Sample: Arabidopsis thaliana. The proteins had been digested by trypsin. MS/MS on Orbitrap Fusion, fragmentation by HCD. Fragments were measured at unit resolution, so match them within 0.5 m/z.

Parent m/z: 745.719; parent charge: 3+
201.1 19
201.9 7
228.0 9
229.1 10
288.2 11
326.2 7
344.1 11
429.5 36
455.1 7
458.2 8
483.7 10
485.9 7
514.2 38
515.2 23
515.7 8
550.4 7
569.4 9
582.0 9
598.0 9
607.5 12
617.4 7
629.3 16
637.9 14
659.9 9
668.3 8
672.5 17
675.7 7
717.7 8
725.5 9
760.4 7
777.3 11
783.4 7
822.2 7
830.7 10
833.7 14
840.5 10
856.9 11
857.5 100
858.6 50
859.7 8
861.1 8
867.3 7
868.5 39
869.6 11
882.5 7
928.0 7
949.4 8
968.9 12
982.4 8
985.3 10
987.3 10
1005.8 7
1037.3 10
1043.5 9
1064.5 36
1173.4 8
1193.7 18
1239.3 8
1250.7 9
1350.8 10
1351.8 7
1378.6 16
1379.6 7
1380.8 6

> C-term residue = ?
R, that is, arginine.

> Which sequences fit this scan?
LSVSERPVPVEGQPMDPELR
Certainty: almost certain, 99%

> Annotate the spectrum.
b(2)+ at 201.1, y(2)+ at 288.2, y(7)++ at 429.5, b(9)++ at 483.7, y(4)+ at 514.2, y(5)+ at 629.3, b(6)+ at 672.5, y(6)+ at 760.4, a(8)+ or y(7)-NH3+ at 840.5, y(7)+ at 857.5, y(7)+ M+1 at 858.6, b(8)+ at 868.5, b(8)+ M+1 at 869.6, y(17)++ at 968.9, y(8)+ at 985.3, b(10)+ at 1064.5, b(11)+ at 1193.7, b(12)+ at 1250.7, b(13)+ at 1378.6, b(13)+ M+1 at 1379.6

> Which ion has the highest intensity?
The annotation at m/z 857.5 is y(7)+, which stands for the last 7 residues (PMDPELR), charge 1+.

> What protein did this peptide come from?
Importin beta-like SAD2 (SAD2, F4IRR2), residues 234 to 253; the same sequence is also encoded elsewhere (other genes: 1).

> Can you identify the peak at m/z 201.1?
The peak at m/z 201.1 belongs to b(2)+, i.e. the first 2 residues (LS), charge 1+.

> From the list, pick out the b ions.
b2, b6, b8, b9, b10, b11, b12 and b13.